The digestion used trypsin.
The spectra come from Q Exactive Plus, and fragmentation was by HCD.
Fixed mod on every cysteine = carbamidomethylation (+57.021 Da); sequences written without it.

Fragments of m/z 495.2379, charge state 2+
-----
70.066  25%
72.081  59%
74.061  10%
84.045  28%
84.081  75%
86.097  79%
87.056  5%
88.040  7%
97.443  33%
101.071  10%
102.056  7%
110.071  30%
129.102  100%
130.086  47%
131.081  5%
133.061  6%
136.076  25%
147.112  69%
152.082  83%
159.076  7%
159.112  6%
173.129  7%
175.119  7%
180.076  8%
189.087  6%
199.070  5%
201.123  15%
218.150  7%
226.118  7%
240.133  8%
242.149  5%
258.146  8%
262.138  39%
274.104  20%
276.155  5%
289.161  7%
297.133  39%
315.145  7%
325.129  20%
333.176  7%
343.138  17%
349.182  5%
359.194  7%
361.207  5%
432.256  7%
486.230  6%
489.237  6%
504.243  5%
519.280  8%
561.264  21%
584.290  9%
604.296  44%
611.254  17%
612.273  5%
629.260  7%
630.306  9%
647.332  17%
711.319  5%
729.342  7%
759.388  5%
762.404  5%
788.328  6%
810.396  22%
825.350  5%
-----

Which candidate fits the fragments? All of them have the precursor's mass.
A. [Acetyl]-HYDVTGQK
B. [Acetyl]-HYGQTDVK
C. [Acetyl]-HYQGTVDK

Chosen: C ([Acetyl]-HYQGTVDK).

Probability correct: 90%
Fragment ions:
147.112,y1 +K
262.138,y2 +D
361.207,y3 +V
519.280,y5 +GT
647.332,y6 +Q
810.396,y7 +Y
180.076,b1 +[Acetyl]-H
343.138,b2 +Y
629.260,b5 +QGT
129.102,y1-H2O
130.086,y1-NH3
630.306,y6-NH3
325.129,b2-H2O
611.254,b5-H2O
825.350,b7-H2O
152.082,a1
315.145,a2
486.230,p-H2O²⁺
131.081,internal-GT-CO
159.076,internal-GT
173.129,internal-TV-CO
201.123,internal-TV
240.133,internal-GTV-H2O
258.146,internal-GTV
72.081,immonium V
74.061,immonium T
84.045,immonium Q-NH3
84.081,immonium K-NH3
88.040,immonium D
101.071,immonium Q
110.071,immonium H
136.076,immonium Y